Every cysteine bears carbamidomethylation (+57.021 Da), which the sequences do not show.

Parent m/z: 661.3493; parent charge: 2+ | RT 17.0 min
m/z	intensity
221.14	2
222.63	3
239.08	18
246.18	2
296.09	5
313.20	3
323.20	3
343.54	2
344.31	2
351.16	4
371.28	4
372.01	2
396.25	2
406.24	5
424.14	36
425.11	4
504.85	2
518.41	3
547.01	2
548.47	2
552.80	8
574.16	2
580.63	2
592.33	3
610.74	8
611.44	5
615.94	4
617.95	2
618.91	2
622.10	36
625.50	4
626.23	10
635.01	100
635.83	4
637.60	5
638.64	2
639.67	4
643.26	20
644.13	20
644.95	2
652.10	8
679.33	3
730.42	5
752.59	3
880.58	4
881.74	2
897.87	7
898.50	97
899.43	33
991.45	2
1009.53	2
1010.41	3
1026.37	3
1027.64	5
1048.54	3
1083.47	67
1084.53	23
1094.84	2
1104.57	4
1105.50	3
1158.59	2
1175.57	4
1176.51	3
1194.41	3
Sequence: THGQPASPTNLAK (near certain, 99%)
Chemical formula: C56H92N18O19
Theoretical neutral mass: 1320.6786 Da
Explained intensity: 58%
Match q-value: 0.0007
Protein match: Adenylosuccinate lyase (Tb09.160.5560, Q38EJ2)
Residues: 184-196
Taxon: Trypanosoma brucei
Measured neutral mass: 1320.684 Da
Labelled peaks:
221.14	2	b(2)-18
222.63	3	none
239.08	18	b(2)
246.18	2	none
296.09	5	b(3)
313.20	3	none
323.20	3	none
343.54	2	none
344.31	2	none
351.16	4	none
371.28	4	none
372.01	2	none
396.25	2	a(4)
406.24	5	b(4)-18
424.14	36	b(4)
425.11	4	b(4) isotope
504.85	2	none
518.41	3	none
547.01	2	none
548.47	2	none
552.80	8	b(11)^2
574.16	2	b(6)-18
580.63	2	none
592.33	3	b(6)
610.74	8	y(12)^2
611.44	5	none
615.94	4	none
617.95	2	none
618.91	2	none
622.10	36	none
625.50	4	none
626.23	10	y(6)-17
635.01	100	none
635.83	4	none
637.60	5	none
638.64	2	none
639.67	4	none
643.26	20	y(6)
644.13	20	none
644.95	2	none
652.10	8	none
679.33	3	b(7)
730.42	5	y(7)
752.59	3	none
880.58	4	none
881.74	2	none
897.87	7	none
898.50	97	y(9)
899.43	33	y(9) isotope
991.45	2	b(10)
1009.53	2	y(10)-17
1010.41	3	none
1026.37	3	none
1027.64	5	none
1048.54	3	none
1083.47	67	y(11)
1084.53	23	y(11) isotope
1094.84	2	none
1104.57	4	b(11)
1105.50	3	b(11) isotope
1158.59	2	b(12)-17
1175.57	4	b(12)
1176.51	3	b(12) isotope
1194.41	3	none

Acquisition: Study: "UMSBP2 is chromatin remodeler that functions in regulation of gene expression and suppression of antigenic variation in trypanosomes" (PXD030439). The sample material stems from Trypanosoma brucei. Sample details: material: cell lysate; treatment: affinity pull-down with TbUMSBP2 bait; extract: high-salt eluate, SDS-PAGE gel band, tryptic digest. Digested with trypsin. Instrument: LTQ Orbitrap; fragmentation: CID. Expect fragment mass errors of up to 0.5 m/z.